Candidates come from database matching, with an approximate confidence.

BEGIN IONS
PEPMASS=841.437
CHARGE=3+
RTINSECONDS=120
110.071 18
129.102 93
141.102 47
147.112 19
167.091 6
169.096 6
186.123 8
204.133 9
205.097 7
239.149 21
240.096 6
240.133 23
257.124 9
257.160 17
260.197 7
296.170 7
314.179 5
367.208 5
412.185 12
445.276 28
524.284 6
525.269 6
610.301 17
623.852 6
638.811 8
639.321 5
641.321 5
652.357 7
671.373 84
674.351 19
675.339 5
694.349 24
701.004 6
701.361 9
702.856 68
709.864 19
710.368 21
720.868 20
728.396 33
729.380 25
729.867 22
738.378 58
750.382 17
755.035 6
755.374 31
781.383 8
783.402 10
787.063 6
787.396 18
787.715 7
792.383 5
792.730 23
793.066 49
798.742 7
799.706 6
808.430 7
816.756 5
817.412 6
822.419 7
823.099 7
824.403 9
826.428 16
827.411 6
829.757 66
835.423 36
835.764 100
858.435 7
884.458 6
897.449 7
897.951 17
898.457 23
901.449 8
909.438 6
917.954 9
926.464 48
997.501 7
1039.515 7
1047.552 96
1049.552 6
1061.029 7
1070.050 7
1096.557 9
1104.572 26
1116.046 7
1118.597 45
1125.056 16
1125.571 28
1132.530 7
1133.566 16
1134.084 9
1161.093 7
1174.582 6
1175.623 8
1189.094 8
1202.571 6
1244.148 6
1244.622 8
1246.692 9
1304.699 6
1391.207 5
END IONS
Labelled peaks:
- imm. H, 110.071
- y1-H2O, 129.102
- int(AP-CO), 141.102
- y1, 147.112
- int(AP), 169.096
- b2-H2O, 239.149
- b2-NH3, 240.133
- int(QQ), 257.124
- b2, 257.160
- y2, 260.197
- b3-H2O, 367.208
- int(PEGQ), 412.185
- y4, 445.276
- y10^2+, 524.284
- int(PEGQL), 525.269
- y12^2+, 623.852
- b10^2+, 638.811
- y6, 671.373
- b11-NH3^2+, 694.349
- b11^2+, 702.856
- b12-H2O^2+, 729.380
- b12-NH3^2+, 729.867
- b12^2+, 738.378
- y21^3+, 798.742
- y7, 808.430
- b14^2+, 822.419
- p-H2O^3+, 835.423
- p-NH3^3+, 835.764
- b7, 897.449
- b16-NH3^2+, 917.954
- b16^2+, 926.464
- b18^2+, 1039.515
- y10, 1047.552
- y19-NH3^2+, 1061.029
- y11, 1118.597
- y20-NH3^2+, 1125.056
- y20^2+, 1133.566
- y21-NH3^2+, 1189.094
- y12, 1246.692
Sequence: KQQQQQQQGH(+57.02)KAPAAHPEGQLK
ID confidence: 55%
Competing matches: KQQQQQQQGHK(+57.02)APAAHPEGQLK (prob. 15%)
These differ only in where the modification sits.
Measured neutral mass: 2521.289 Da

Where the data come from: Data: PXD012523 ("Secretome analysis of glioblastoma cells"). This one is from Homo sapiens. Conditions of this sample: strain: LN308 glioblastoma cell line; material: conditioned medium (secretome); medium: serum-free DMEM; extract: ethanol-precipitated proteins, tryptic digest. Peptides were generated by digestion with trypsin. Run on Q Exactive, fragmented with HCD.